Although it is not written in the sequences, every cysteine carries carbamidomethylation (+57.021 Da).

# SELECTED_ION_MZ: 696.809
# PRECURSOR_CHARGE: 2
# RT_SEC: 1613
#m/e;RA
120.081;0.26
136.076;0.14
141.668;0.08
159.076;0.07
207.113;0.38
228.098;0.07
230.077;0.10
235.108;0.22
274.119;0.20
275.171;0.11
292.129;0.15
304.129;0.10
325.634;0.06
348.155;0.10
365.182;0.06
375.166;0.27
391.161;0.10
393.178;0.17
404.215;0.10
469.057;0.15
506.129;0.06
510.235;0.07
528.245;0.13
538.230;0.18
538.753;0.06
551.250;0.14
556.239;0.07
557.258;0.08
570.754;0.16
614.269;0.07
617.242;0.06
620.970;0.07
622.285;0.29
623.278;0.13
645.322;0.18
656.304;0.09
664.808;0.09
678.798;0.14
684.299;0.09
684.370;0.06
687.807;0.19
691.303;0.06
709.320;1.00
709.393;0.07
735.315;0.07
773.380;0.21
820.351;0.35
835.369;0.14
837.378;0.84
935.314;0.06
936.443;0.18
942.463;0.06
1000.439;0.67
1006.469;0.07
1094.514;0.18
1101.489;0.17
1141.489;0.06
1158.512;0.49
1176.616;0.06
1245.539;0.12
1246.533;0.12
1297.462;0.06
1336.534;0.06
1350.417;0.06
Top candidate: FSGTYQSAM(+15.99)EGAK, 99%
Mods: oxidation on M9
Bond coverage: 10 of 12
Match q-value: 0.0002
Species: Dehalococcoides mccartyi
Neutral mass: 1391.603 Da
Labelled peaks: 120.08 immonium F, 136.08 immonium Y, 159.08 int. GT, 207.11 a2, 235.11 b2, 274.12 b3-H2O, 275.17 y3, 292.13 b3, 365.18 a4, 375.17 b4-H2O, 393.18 b4, 404.22 y4, 528.25 a5, 538.23 b5-H2O, 551.25 y5, 556.24 b5, 570.75 y11-H2O 2+, 614.27 y12-H2O 2+, 622.29 y6, 623.28 y12 2+, 645.32 y7-CH4SO, 656.30 a6, 664.81 parent-CH4SO 2+, 684.30 b6, 687.81 parent-H2O 2+, 691.30 y7-H2O, 709.32 y7, 773.38 y8-CH4SO, 820.35 y8-NH3, 837.38 y8, 936.44 y9-CH4SO, 1000.44 y9, 1094.51 y11-CH4SO, 1101.49 y10, 1141.49 y11-NH3, 1158.51 y11, 1245.54 y12, 1246.53 y12 isotope

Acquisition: Derived from Dehalococcoides mccartyi CBDB1. Experimental condition: strain: CBDB1; material: cells; medium: carbonate-buffered synthetic medium with acetate, hydrogen and 1,2,3-trichlorobenzene. For digestion, trypsin was used.